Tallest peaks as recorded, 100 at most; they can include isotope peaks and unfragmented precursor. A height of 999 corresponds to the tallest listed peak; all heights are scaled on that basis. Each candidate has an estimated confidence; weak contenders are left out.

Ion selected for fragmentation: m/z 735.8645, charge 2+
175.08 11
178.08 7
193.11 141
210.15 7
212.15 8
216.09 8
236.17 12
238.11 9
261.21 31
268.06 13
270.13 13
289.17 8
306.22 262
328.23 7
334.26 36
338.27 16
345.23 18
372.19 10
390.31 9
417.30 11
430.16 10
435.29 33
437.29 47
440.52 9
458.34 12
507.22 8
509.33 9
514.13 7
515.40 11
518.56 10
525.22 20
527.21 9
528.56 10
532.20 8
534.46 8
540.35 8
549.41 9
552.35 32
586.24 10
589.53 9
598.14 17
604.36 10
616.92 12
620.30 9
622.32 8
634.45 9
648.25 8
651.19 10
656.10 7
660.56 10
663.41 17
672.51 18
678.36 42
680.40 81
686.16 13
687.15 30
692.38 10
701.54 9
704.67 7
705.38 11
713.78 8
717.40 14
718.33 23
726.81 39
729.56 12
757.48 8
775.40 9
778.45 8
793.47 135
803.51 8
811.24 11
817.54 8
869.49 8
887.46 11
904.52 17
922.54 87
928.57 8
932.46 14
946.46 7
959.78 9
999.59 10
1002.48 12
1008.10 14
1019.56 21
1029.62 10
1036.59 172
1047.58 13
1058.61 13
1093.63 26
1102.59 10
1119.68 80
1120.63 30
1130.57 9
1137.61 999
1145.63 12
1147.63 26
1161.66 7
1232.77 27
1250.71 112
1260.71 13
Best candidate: [+57.0215]-YITNEIQDVYR
Est. probability: 80%
Precursor neutral mass: 1469.714 Da
Peak assignments: [(193.11, "a1"), (306.22, "a2"), (334.26, "b2"), (435.29, "b3"), (437.29, "y3"), (552.35, "y4"), (678.36, "b5"), (680.40, "y5"), (726.81, "precursor-H2O^2"), (793.47, "y6"), (922.54, "y7"), (1019.56, "y8-NH3"), (1036.59, "y8"), (1119.68, "y9-H2O"), (1137.61, "y9"), (1232.77, "y10-H2O"), (1250.71, "y10")]

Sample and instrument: Digestion enzyme: trypsin. The instrument in this experiment was Orbitrap Fusion Lumos. The fragment scans are low resolution (about ±0.5 m/z).